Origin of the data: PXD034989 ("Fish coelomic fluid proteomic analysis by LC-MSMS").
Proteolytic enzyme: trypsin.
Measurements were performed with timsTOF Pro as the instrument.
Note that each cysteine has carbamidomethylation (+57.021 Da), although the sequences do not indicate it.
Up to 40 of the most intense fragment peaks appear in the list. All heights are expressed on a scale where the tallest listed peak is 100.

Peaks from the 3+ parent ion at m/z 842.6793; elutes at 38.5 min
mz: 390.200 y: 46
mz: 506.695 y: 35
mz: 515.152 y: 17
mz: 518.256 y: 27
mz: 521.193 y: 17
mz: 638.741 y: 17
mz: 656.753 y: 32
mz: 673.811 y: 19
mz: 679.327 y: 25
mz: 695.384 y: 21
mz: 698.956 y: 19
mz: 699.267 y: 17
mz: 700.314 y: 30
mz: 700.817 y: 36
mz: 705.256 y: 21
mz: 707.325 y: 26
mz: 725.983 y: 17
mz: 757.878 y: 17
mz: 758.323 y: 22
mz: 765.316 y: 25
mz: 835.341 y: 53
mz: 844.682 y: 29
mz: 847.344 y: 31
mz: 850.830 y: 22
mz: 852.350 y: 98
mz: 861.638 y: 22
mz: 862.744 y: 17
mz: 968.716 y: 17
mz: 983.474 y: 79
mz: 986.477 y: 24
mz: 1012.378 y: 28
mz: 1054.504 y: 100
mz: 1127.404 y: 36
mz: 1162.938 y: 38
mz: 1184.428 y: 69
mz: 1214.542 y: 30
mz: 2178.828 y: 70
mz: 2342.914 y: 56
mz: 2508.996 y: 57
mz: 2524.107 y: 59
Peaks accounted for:
390.200 → y3 +NEK
518.256 → y4 +Q
765.316 → y6 +CS
852.350 → y7 +S
1012.378 → y8 +C
506.695 → y8++
1127.404 → y9 +D
1184.428 → y10 +G
656.753 → y11++ +Q
2178.828 → y18
695.384 → b6
983.474 → b8 +CQ
1054.504 → b9 +A
1214.542 → b10 +C
700.314 → b12++ +QG
1162.938 → y19-NH3++
707.325 → PHLCQA internal
700.817 → b12++ 13C
Top candidate: ALYPHLCQACQGDCSCSQNEK
Conf.: 99%
Elemental formula: C100H156N32O37S4; Monoisotopic mass: 2525.0192 Da; Error: -1.2 ppm; Explained intensity: 58%; Bond coverage: 12 of 20; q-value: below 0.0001; Residues the ladder does not order: A1-Y3, P4-L6, C7-Q8, C16-S17, N19-K21